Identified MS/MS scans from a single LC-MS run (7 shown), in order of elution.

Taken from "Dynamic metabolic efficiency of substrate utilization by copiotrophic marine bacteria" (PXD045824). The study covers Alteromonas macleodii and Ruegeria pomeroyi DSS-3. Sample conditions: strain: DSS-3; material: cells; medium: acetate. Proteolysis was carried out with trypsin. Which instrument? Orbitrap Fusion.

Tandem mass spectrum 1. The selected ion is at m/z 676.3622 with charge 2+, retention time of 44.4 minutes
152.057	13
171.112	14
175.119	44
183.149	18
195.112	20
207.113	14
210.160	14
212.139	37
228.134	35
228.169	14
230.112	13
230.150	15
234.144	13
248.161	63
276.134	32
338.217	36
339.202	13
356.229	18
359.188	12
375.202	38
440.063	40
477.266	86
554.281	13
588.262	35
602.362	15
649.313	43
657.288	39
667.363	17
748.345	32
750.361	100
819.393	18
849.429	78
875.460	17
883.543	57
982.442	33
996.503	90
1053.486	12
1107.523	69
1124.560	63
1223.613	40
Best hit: KVQFVTGDTQTK
Chance of being right: 0.99
Lower-ranked matches: none
What each peak is: 210.160 is b2-H2O | 228.134 is internal-VQ | 228.169 is b2 | 230.112 is internal-TQ | 230.150 is y2-H2O | 248.161 is y2 | 276.134 is internal-QF | 338.217 is b3-H2O | 339.202 is b3-NH3 | 356.229 is b3 | 359.188 is y3-NH3 | 375.202 is internal-VQF | 477.266 is y4 | 602.362 is b5 | 649.313 is y6 | 667.363 is parent-H2O²⁺ | 750.361 is y7 | 849.429 is y8 | 875.460 is b8 | 996.503 is y9 | 1107.523 is y10-NH3 | 1124.560 is y10 | 1223.613 is y11

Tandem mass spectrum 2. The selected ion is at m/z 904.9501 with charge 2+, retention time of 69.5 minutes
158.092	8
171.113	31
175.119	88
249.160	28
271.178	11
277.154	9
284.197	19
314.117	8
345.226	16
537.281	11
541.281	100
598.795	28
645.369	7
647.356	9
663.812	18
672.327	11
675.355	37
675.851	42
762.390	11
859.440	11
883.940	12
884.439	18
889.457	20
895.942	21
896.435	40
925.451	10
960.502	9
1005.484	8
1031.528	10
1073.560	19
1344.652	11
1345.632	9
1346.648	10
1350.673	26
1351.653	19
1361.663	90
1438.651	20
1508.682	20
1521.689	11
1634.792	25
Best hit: VALAEEDRYGGTC(cam)VIR
Chance of being right: 0.99
Lower-ranked matches: none
What each peak is: 158.092 is y1-NH3 | 171.113 is b2 | 175.119 is y1 | 271.178 is y2-NH3 | 284.197 is b3 | 541.281 is y9²⁺ | 598.795 is y10²⁺ | 762.390 is y7 | 884.439 is b8 | 895.942 is parent-H2O²⁺ | 896.435 is parent-NH3²⁺ | 925.451 is y8 | 1508.682 is y13-NH3 | 1521.689 is b14 | 1634.792 is b15

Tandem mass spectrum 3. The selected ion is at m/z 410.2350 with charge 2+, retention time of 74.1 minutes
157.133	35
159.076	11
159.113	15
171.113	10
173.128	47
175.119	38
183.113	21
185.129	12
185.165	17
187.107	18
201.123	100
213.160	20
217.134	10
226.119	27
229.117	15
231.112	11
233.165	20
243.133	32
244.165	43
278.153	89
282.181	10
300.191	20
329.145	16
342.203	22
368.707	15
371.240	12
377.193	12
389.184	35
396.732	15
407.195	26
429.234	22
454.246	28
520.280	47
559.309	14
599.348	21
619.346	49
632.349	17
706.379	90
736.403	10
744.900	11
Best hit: LSVLEMK
Chance of being right: 0.99
Lower-ranked matches: none
What each peak is: 159.113 is internal-SV-CO | 173.128 is a2 | 183.113 is b2-H2O | 185.165 is internal-VL-CO | 187.107 is internal-SV | 201.123 is b2 | 213.160 is internal-VL | 243.133 is internal-LE | 278.153 is y2 | 282.181 is b3-H2O | 300.191 is b3 | 342.203 is internal-VLE | 389.184 is y3-H2O | 407.195 is y3 | 429.234 is internal-SVLE | 520.280 is y4 | 619.346 is y5 | 706.379 is y6

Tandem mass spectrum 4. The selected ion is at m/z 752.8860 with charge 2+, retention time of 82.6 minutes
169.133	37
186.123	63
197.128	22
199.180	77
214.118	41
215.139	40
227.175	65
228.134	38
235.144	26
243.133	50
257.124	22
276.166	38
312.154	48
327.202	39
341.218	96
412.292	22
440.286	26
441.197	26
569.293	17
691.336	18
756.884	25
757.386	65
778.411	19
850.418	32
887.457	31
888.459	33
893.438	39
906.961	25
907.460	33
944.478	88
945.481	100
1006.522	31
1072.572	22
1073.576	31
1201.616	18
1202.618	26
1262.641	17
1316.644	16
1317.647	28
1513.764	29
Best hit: LEAGQLDAATASMVK
Chance of being right: 0.90
Lower-ranked matches: none
What each peak is: 215.139 is a2 | 243.133 is b2 | 778.411 is y8 | 893.438 is y9 | 1006.522 is y10 | 1262.641 is y13

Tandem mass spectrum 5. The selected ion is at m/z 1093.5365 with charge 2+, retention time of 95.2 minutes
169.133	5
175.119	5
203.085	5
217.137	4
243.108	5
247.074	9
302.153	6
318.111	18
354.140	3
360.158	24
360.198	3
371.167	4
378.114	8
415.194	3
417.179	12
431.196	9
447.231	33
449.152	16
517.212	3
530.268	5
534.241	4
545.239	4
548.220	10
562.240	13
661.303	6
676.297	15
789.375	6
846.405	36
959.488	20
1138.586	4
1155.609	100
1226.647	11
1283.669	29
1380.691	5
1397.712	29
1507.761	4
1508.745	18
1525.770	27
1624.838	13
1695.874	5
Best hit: IMDMAVQNGAPVIGINDSGGAR
Chance of being right: 0.99
Lower-ranked matches: none
What each peak is: 175.119 is y1 | 203.085 is internal-MA | 217.137 is a2 | 243.108 is internal-QN | 247.074 is internal-MD | 302.153 is internal-MAV | 318.111 is internal-DMA | 360.158 is b3 | 360.198 is y4 | 371.167 is internal-QNGA | 378.114 is internal-MDM | 417.179 is internal-DMAV | 447.231 is y5 | 449.152 is internal-MDMA | 534.241 is a5 | 562.240 is b5 | 661.303 is b6 | 676.297 is y7 | 846.405 is y9 | 959.488 is y10 | 1138.586 is y12-NH3 | 1155.609 is y12 | 1226.647 is y13 | 1283.669 is y14 | 1507.761 is y16-H2O | 1508.745 is y16-NH3 | 1525.770 is y16 | 1695.874 is y18

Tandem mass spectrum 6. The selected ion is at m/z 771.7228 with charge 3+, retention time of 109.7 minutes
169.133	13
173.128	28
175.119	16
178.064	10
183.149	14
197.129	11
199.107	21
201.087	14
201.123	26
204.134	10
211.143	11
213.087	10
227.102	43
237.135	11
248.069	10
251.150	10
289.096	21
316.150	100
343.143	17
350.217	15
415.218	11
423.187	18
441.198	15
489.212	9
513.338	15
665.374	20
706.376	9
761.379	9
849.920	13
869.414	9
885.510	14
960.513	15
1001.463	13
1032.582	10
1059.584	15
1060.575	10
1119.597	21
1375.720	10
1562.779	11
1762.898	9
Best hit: LSC(cam)QIEAHPDLDGLVLHVPEA
Chance of being right: 0.90
Lower-ranked matches: none
What each peak is: 173.128 is a2 | 201.087 is y2-H2O | 201.123 is b2 | 316.150 is y3 | 343.143 is b3-H2O | 350.217 is internal-VLH | 415.218 is y4 | 441.198 is internal-PDLD | 489.212 is b4

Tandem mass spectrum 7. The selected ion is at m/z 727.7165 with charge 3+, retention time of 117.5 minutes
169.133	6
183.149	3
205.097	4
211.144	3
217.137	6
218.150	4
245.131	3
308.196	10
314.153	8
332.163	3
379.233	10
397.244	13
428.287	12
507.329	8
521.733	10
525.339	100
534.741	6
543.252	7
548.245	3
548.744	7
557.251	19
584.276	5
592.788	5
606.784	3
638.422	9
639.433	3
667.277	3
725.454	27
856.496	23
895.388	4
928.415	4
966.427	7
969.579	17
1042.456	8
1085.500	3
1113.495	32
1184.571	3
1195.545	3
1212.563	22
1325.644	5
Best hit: FGLETGHDANAVLMSLPPLAK
Chance of being right: 0.99
Lower-ranked matches: none
What each peak is: 183.149 is internal-LP-CO | 205.097 is b2 | 211.144 is internal-LP | 217.137 is internal-LM-CO | 218.150 is y2 | 245.131 is internal-LM | 308.196 is internal-LPP | 314.153 is internal-LMS-H2O | 332.163 is internal-LMS | 379.233 is internal-PPLA | 428.287 is y4 | 521.733 is b10²⁺ | 525.339 is y5 | 548.245 is b11-H2O²⁺ | 557.251 is b11²⁺ | 606.784 is b12²⁺ | 638.422 is y6 | 725.454 is y7 | 856.496 is y8 | 928.415 is b9 | 969.579 is y9 | 1042.456 is b10 | 1085.500 is a11 | 1113.495 is b11 | 1184.571 is a12 | 1195.545 is b12-NH3 | 1212.563 is b12 | 1325.644 is b13